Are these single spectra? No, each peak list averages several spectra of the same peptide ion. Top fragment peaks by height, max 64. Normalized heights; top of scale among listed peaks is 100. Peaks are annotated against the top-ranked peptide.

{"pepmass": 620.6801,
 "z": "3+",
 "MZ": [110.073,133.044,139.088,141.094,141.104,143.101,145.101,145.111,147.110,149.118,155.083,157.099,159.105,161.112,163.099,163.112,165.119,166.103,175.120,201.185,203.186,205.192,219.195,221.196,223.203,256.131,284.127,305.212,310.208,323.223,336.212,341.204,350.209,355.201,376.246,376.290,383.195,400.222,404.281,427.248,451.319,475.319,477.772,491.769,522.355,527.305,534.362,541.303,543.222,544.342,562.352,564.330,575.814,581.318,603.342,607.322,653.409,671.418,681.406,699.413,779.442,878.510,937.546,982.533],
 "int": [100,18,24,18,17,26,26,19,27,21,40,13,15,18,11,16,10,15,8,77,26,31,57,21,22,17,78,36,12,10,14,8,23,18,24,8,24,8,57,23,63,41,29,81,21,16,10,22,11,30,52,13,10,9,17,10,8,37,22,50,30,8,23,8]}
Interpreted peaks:
110.073  imm(H)
133.044  imm(C(cam))
155.083  internal-PG
284.127  internal-PGE
305.212  cleaved tag
310.208  y3++
341.204  b4-H2O++
350.209  b4++
376.290  a1
383.195  internal-PGEV
404.281  b1
427.248  b6++
451.319  y1
475.319  b2
491.769  b7++
522.355  y2
534.362  a3
541.303  b8++
543.222  internal-PGEVC[Carbamidomethyl]
544.342  b3-H2O
562.352  b3
581.318  y8++
671.418  a4
681.406  b4-H2O
699.413  b4
779.442  y4
878.510  y5
982.533  b7
Possible peptides: {"[iTRAQ8plex]-VASHPGEVC[Carbamidomethyl]PAK[iTRAQ8plex]": 0.99}
Modifications: an iTRAQ 8-plex tag on the N-terminus, carbamidomethylation on C9 and an iTRAQ 8-plex tag on K12 | Molecular formula: C67[13C]14H134N22[15N]2O23S | Monoisotopic mass: 1859.0185 Da | Explained intensity: 56% | Bond coverage: 10 of 11 | Residues whose order the peaks leave open: P5-G6

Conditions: organism=Escherichia coli. The method of fragmentation was HCD.